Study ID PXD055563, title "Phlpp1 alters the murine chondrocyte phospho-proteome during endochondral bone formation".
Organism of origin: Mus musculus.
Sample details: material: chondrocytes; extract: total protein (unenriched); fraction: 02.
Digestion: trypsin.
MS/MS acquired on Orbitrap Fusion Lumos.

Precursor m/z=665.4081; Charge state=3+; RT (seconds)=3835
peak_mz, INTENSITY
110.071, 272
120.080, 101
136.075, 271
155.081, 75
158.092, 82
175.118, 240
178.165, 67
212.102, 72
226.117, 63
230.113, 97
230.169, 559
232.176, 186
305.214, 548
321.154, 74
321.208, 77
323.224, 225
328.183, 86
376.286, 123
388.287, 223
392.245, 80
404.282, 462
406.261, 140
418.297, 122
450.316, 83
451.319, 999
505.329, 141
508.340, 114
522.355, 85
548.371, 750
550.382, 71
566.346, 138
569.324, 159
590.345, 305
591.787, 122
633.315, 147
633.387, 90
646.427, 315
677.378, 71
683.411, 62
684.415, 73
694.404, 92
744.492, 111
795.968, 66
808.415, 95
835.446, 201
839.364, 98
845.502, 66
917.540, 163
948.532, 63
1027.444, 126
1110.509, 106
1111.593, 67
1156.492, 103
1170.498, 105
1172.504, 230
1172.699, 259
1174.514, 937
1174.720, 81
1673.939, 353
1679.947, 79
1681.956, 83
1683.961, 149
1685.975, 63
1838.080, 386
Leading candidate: [TMTpro]-VTQSDLYK[TMTpro]K[TMTpro] [0.99]
Calculated monoisotopic mass: 1993.2030 Da; Intensity explained: 25%; Backbone bonds with an ion: 7 of 8; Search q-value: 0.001; Protein's organism: Mus musculus; Precursor neutral mass: 1993.202 Da; Residues whose order the peaks leave open: S4-D5
Annotated peaks:
immonium Y: 136.08
intact tag: 305.21
a1: 376.29
b1: 404.28
y1: 451.32
b2: 505.33
b3: 633.39
y8²⁺: 795.97
b5: 835.45
b6: 948.53
b7: 1111.59